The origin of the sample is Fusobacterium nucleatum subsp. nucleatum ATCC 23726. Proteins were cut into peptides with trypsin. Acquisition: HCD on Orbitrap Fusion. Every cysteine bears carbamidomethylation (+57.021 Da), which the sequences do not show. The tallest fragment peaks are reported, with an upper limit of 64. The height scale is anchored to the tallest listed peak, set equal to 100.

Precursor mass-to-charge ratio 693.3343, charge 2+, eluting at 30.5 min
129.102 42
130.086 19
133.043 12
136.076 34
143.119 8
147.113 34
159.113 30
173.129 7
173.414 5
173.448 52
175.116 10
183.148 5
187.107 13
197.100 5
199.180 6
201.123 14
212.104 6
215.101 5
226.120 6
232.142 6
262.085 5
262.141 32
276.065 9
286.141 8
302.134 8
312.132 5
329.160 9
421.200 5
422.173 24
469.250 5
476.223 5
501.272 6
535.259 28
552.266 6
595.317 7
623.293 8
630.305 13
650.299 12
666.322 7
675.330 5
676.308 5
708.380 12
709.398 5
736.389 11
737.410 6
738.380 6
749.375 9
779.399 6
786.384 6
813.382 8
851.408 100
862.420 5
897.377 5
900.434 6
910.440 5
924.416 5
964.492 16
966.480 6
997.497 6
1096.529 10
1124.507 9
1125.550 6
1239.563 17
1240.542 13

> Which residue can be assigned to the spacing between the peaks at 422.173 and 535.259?
Gap 113.086: leucine or isoleucine (L/I), residue mass 113.084.

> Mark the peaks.
y1+ = 147.113; y2+ = 262.141; y3+ = 422.173; y4+ = 535.259; y7+ = 910.440; b3+ = 329.160; b4+ = 476.223; b5+ = 623.293; b6+ = 736.389; b7+ = 851.408; b8+ = 964.492; b9+ = 1124.507; b10+ = 1239.563; y1-H2O+ = 129.102; y1-NH3+ = 130.086; b2-NH3+ = 197.100; b3-NH3+ = 312.132; a9+ = 1096.529; internal CD = 276.065; immonium C(cam) = 133.043

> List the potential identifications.
GRDFFLDLCDK, fairly high, 90%

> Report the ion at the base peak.
That's b7+ at m/z 851.408, in other words the first 7 residues (GRDFFLD), charge 1+.

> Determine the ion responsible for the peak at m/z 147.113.
m/z 147.113 is due to y1+, that is, the last residue (K), charge 1+.

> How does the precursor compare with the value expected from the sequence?
m/z (calc) = 693.3295; error = +6.9 ppm.